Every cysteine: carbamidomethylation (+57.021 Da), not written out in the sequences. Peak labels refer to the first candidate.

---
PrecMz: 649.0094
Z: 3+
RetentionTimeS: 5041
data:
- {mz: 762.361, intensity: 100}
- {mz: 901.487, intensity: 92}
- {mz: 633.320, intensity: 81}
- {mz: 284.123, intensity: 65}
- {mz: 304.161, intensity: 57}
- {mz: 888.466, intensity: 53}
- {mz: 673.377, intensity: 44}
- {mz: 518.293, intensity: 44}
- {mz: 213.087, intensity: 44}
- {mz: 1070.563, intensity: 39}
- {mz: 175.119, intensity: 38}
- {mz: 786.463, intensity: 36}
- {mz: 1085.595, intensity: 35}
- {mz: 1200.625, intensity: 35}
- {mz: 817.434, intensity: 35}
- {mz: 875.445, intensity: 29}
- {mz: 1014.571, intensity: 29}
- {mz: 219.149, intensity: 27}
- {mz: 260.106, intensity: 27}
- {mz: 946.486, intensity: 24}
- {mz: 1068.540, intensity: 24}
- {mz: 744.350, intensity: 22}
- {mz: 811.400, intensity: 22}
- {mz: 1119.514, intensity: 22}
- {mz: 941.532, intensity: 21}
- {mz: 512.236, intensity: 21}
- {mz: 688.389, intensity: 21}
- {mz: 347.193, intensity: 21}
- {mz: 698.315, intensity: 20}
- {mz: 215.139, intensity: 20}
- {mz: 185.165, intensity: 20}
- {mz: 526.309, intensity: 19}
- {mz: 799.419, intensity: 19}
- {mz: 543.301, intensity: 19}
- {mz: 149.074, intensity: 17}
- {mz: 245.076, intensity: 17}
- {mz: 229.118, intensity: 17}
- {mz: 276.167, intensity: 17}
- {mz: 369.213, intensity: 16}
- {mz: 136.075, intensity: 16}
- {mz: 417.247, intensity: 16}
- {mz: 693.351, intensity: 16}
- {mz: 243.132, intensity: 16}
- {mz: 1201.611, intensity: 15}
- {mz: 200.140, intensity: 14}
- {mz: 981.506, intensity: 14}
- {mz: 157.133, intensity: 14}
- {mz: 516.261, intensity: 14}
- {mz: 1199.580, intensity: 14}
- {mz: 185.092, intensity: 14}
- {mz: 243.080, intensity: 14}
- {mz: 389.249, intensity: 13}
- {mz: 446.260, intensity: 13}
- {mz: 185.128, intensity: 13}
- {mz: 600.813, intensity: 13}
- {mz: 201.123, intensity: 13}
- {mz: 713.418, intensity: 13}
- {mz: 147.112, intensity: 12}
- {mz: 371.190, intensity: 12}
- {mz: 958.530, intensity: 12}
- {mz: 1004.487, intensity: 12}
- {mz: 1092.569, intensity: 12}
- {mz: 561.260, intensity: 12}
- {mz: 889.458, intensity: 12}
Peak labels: 175.119 = y1, 304.161 = y2, 417.247 = y3, 518.293 = y4, 633.320 = y5, 762.361 = y6, 875.445 = y7, 1004.487 = y8, 1119.514 = y9, 713.418 = b6, 941.532 = b8, 1070.563 = b9, 744.350 = y6-H2O, 371.190 = LEQ internal
Candidates: {"LKLEQTLDELEDTLER": "99%"}
Modified residues: none
Elemental formula: C83H141N21O32
Intensity explained: 31%
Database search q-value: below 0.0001
Stretches of unproven order: L1-T6
Likely interfering peptide: MQAALDLMSGILHAADER, 3+, precursor 647.99. Ions: 260.106 = b2, 561.260 = y5, 698.315 = y6, 811.400 = y7, 981.506 = y9, 1068.540 = y10, 1199.580 = y11

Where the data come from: Sampled organism(s): Nasonia vitripennis. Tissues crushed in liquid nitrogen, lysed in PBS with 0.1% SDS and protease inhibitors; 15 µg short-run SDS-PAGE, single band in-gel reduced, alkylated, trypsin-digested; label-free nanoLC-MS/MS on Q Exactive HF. Proteolysis: trypsin. Source instrument: Q Exactive HF.